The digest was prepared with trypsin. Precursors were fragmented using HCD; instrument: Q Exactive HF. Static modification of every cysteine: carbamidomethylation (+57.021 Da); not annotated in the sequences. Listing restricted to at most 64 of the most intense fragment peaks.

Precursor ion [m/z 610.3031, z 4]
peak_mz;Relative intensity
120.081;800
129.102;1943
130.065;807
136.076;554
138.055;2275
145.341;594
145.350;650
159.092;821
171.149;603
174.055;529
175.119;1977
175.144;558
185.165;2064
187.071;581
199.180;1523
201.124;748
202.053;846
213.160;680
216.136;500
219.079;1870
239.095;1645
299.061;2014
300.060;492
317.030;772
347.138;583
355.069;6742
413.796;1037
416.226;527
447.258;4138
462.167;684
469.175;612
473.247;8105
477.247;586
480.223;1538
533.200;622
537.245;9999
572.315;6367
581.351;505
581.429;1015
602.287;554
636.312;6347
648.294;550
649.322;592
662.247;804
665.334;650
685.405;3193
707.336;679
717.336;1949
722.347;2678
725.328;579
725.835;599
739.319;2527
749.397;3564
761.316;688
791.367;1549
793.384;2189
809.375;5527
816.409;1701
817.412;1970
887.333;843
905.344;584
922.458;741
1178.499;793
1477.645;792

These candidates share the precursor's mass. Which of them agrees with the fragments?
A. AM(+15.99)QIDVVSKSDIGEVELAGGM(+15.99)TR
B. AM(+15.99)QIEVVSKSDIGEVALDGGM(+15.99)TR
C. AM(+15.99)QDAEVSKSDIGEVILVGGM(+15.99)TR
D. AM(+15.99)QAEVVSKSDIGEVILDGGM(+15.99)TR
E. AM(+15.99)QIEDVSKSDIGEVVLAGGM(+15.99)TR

C fits best. Ion types: b and y; matched: 6 for A, 5 for B, 13 for C, 5 for D and 5 for E.

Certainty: 99%
Ions assigned:
mz,ion
175.119,y1
219.079,b2
347.138,b3
416.226,y4-CH4SO
462.167,b4
473.247,y5-CH4SO
480.223,y4
533.200,b5
537.245,y5
572.315,y6-CH4SO
636.312,y6
662.247,b6
749.397,y7
761.316,b7
1178.499,b11
1477.645,b14